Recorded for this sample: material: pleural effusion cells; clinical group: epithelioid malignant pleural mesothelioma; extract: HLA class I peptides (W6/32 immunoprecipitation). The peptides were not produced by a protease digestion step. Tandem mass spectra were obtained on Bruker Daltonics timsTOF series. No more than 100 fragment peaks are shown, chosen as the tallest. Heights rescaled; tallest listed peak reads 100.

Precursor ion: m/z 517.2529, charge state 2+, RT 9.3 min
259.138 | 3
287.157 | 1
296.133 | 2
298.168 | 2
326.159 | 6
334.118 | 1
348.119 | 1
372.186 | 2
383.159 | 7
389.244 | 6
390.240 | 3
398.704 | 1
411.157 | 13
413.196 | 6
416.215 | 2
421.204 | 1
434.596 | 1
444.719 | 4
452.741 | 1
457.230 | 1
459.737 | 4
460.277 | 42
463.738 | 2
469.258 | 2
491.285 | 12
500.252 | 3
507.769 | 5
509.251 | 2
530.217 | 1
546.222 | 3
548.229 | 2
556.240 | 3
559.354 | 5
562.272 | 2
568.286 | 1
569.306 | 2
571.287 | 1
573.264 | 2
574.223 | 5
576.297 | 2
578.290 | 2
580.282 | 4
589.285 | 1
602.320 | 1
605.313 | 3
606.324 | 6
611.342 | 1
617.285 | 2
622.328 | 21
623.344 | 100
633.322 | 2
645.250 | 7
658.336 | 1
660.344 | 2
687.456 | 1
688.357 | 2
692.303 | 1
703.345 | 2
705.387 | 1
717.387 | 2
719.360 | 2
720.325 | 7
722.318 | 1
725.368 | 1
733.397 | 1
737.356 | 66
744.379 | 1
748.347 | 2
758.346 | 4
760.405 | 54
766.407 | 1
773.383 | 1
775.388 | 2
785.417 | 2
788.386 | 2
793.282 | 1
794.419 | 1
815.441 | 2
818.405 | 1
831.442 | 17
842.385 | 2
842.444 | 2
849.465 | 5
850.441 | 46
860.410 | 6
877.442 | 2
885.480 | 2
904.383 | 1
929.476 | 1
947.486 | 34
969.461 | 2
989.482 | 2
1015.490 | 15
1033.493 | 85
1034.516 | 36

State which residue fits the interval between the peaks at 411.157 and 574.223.
Difference 163.066, in line with tyrosine (Y) (residue mass 163.063).

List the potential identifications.
DSAHYALTR, 99%

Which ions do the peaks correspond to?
{"623.344": "y5", "1033.493": "precursor", "760.405": "y6", "460.277": "y4", "831.442": "y7", "411.157": "b4", "383.159": "a4", "645.250": "b6", "389.244": "y3", "606.324": "y5-NH3", "574.223": "b5", "459.737": "y8²⁺", "758.346": "b7", "546.222": "a5", "259.138": "y2-NH3", "605.313": "y5-H2O", "372.186": "y6-NH3²⁺", "416.215": "y7²⁺", "296.133": "internal SAH", "421.204": "b8-H2O²⁺"}
Probably mixed in: SPIDMTSKR, 2+, precursor 517.76. Ions: b3 298.168, y3 390.240, b4 413.196, y4 491.285, y5 622.328, y6 737.356, y7 850.441, b8 860.410, y8 947.486